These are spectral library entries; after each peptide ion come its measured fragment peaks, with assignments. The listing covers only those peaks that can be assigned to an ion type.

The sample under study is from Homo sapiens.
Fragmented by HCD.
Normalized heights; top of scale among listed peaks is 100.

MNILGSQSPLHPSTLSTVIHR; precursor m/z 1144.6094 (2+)
101.0711 7 Imm-Q
110.0710 13 Imm-H
143.1178 10 internal-LG-CO
171.1125 9 internal-LG
175.1182 33 y1
216.0975 4 internal-SQ
246.0893 31 b2
312.1781 10 y2
359.1732 21 b3
425.2607 8 y3
823.4154 3 b16-H2O++
831.4008 3 b8
908.9864 7 y17++
909.4819 11 y17++ M+1
1013.5612 7 y9
1093.5918 3 y10-NH3
1110.6221 100 y10
1135.5935 12 p-H2O++
1136.0951 21 p-NH3++
1150.5983 9 a11
1178.5969 23 b11
1247.6854 20 y11
1457.8196 23 y13
Probability: 0.99

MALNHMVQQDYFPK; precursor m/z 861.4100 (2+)
110.0719 6 Imm-H
120.0813 9 Imm-F
129.1027 19 y1-H2O
130.0866 6 y1-NH3
136.0759 11 Imm-Y
147.1132 19 y1
175.0909 5 a2
203.0855 14 b2
226.1554 18 y2-H2O
244.1661 100 y2
252.1099 6 internal-NH
316.1691 6 b3
391.2348 19 y3
539.2773 13 a5
554.2992 17 y4
567.2723 19 b5
584.7678 10 b10++
646.8102 11 y10++
669.3278 5 y5
698.3124 20 b6
703.8320 9 y11++
760.3792 6 y12++
780.3547 6 b7-NH3
797.3829 26 b7
852.8942 17 p-NH3++
908.4188 5 b8-NH3
925.4448 20 b8
1024.5116 20 y8
1053.4983 6 b9
1151.5029 6 b10-NH3
1155.5513 20 y9
1168.5271 21 b10
1292.6112 12 y10
1331.5950 16 b11
1450.6729 5 a12
1461.6431 5 b12-NH3
1478.6477 19 b12
Probability: 0.99

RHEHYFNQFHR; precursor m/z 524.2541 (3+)
110.0717 41 Imm-H
120.0814 45 Imm-F
136.0760 100 Imm-Y
175.1193 60 y1
280.6392 65 b4++
312.1799 7 y2
362.1704 48 b5++
405.1987 7 b3-H2O
423.2096 21 b3
459.2493 23 y3
492.7250 11 b7++
518.5812 24 p-NH3+++
518.9152 28 p-NH3+++ M+1
560.2701 100 b4
587.3058 23 y4
684.3300 10 y5-NH3
701.3493 72 y5
723.3394 24 b5
831.3951 9 y6-NH3
848.4177 54 y6
1011.4855 25 y7
Probability: 0.99

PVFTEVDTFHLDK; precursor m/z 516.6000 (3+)
102.0554 10 Imm-E
110.0716 20 Imm-H
120.0810 73 Imm-F
129.1023 15 y1-H2O
130.0862 13 y1-NH3
147.1125 14 y1
169.1334 100 a2
197.1285 43 b2
203.1027 14 internal-TE-CO
219.1494 12 internal-VF-CO
221.1282 22 internal-FT-CO
223.1550 4 internal-HL-CO
231.0974 16 internal-TE
231.1125 17 internal-FT-H2O
247.1441 4 internal-VF
249.1231 12 internal-FT
251.1502 7 internal-HL
262.1394 11 y2
285.1337 4 internal-FH
344.1966 7 b3
360.1547 14 internal-FTE-H2O
366.1761 4 internal-HLD
375.2228 13 y3
378.1657 7 internal-FTE
386.1815 5 internal-TFH
427.2346 4 b4-H2O
438.2168 4 y7++
445.2438 8 b4
501.2096 8 internal-DTFH
512.2826 21 y4
543.2650 4 y9-H2O++
546.2917 2 a5
556.2745 8 b5-H2O
574.2873 13 b5
602.7943 2 y10++
659.3528 11 y5
667.3248 4 y11-H2O++
760.3986 16 y6
857.4157 5 y7-H2O
875.4243 33 y7
974.4927 24 y8
1085.5276 5 y9-H2O
1103.5347 16 y9
1204.5836 15 y10
Probability: 0.90

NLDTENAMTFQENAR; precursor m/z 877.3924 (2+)
102.0554 6 Imm-E
120.0809 9 Imm-F
158.0922 7 y1-NH3
175.1190 34 y1
186.0875 7 internal-NA
199.0715 9 internal-DT-H2O
200.1394 100 a2
211.1076 25 b2-NH3
213.0873 5 internal-TE-H2O
217.0824 18 internal-DT
226.0826 5 internal-EN-H2O
228.1346 64 b2
231.0979 5 internal-TE
244.0925 6 internal-EN
246.1563 12 y2
325.1522 6 b3-H2O
326.1371 7 b3-NH3
343.1619 25 b3
360.1986 23 y3
426.1972 6 b4-H2O
444.2073 7 b4
489.2422 18 y4
573.2506 6 b5
600.2749 7 y5-NH3
617.2993 24 y5
758.3254 8 b7
764.3691 40 y6
848.3879 6 y7-NH3
865.4160 62 y7
979.4236 5 y8-NH3
996.4579 59 y8
1067.4945 35 y9
1164.5032 8 y10-NH3
1181.5387 38 y10
1310.5818 15 y11
1411.6194 16 y12
1509.6211 6 y13-NH3
1526.6569 14 y13
Probability: 0.99